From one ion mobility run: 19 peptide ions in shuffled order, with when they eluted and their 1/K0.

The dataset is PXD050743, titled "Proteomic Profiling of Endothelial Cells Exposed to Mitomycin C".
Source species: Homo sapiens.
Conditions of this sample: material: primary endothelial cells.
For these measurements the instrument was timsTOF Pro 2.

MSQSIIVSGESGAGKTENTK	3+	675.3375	15.4	0.978
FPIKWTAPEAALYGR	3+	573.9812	45.9	0.828
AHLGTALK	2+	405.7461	8.8	0.760
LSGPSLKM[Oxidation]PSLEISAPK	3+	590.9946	33.6	0.836
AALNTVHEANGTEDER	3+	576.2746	9.1	0.856
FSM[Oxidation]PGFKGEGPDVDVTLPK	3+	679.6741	36.3	0.917
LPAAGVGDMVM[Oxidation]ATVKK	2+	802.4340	29.4	1.131
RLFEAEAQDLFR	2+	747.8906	38.8	1.018
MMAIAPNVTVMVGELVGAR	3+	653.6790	62.2	0.939
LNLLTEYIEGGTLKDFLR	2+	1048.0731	60.8	1.274
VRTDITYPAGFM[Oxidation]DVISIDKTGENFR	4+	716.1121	47.1	0.964
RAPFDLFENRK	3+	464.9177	28.3	0.775
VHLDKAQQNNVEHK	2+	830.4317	6.2	1.077
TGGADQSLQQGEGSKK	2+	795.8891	6.4	1.040
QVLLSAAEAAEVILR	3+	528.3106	59.6	0.842
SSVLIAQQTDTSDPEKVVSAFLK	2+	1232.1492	55.3	1.339
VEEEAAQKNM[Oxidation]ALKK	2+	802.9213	6.4	1.058
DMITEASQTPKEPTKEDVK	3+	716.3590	16.6	0.981
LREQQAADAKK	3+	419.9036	5.3	0.733